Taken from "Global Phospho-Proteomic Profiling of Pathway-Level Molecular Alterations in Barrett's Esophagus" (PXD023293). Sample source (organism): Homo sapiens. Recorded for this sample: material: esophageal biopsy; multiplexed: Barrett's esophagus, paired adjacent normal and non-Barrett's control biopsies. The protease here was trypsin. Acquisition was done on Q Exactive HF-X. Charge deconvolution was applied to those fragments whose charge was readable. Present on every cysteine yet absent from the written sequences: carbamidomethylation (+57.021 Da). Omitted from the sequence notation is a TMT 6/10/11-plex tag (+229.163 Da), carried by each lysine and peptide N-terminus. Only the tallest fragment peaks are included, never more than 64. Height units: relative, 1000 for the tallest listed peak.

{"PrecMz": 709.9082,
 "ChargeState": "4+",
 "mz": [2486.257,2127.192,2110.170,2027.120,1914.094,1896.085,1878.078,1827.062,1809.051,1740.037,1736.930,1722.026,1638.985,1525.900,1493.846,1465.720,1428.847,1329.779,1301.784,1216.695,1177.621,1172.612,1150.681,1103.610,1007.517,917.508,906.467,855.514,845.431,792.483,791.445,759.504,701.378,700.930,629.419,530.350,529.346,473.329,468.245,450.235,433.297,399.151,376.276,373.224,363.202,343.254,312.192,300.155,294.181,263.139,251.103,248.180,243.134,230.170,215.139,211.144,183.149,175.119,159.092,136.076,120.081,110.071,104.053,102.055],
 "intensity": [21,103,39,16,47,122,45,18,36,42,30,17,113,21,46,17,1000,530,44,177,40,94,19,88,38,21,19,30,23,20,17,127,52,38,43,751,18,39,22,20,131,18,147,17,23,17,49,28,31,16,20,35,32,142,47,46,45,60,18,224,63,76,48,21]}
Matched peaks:
Imm-E 102.055
Imm-M 104.053
Imm-Y 136.076
PL-CO internal 183.149
PL internal 211.144
LT internal 215.139
intact tag 230.170
EL internal 243.134
YV internal 263.139
PLT-H2O internal 294.181
PLT internal 312.192
y1 376.276
y2 433.297
y3 530.350
y4 629.419
y5 792.483
b6 1103.610
b7 1216.695
a8 1301.784
b8 1329.779
b9 1428.847
b10 1525.900
b11 1638.985
b12-H2O 1722.026
b12 1740.037
b13-H2O 1809.051
b13 1827.062
b14-H2O 1896.085
b14 1914.094
b15-H2O 2027.120
Possible peptides:
#1 SNEGKELLVPLTSSMYVPGK [99%]
Chemical formula: C119[13C]12H217N26[15N]3O37S; Matched intensity: 76%; Bond coverage: 14 of 19; Protein: Prefoldin subunit 5 (PFDN5, Q99471)